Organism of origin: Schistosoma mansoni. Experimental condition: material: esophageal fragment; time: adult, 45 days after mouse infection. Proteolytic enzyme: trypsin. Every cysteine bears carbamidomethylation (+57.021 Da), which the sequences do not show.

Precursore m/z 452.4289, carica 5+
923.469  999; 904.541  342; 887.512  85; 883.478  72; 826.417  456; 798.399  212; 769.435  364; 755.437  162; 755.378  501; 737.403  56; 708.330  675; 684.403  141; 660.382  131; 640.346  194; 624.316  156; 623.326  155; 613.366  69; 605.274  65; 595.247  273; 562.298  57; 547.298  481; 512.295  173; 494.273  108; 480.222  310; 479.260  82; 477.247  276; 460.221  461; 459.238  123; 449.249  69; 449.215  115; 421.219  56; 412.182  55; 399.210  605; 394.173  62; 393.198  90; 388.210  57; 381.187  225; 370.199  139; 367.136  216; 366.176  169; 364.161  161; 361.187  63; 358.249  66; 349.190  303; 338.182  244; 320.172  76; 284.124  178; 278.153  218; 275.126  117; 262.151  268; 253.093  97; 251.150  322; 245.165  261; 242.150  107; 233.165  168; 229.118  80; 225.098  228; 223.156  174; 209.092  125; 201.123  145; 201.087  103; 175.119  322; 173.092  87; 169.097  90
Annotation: 201.123 is a2; 229.118 is b2; 278.153 is y2; 349.190 is y3; 459.238 is y4-18; 460.221 is y4-17; 477.247 is y4; 479.260 is b4; 624.316 is b11^2+; 708.330 is b6
Top candidate: IDLHNDPKKDAEELYQAMK
Posterior probability: 90%
Other contenders: none close
Modified residues: none; Molecular formula: C98H156N26O33S; Theoretical neutral mass: 2257.1049 Da; Precursor mass error: +1.4 ppm; Protein: Annexin (A0A3Q0KHN3); Precursor neutral mass: 2257.108 Da; Order not fixed by the main ion series: I1-D2, L3-H4, N5-D6, P7-A11, E12-Y15, M18-K19
Likely co-fragmented peptide: KDHIFLQLSHLPADQLHSR/5 at m/z 451.85, with 175.119 is y1; 262.151 is y2; 381.187 is b3; 399.210 is y3; 494.273 is b4; 512.295 is y4; 755.378 is y6; 826.417 is y7; 923.469 is y8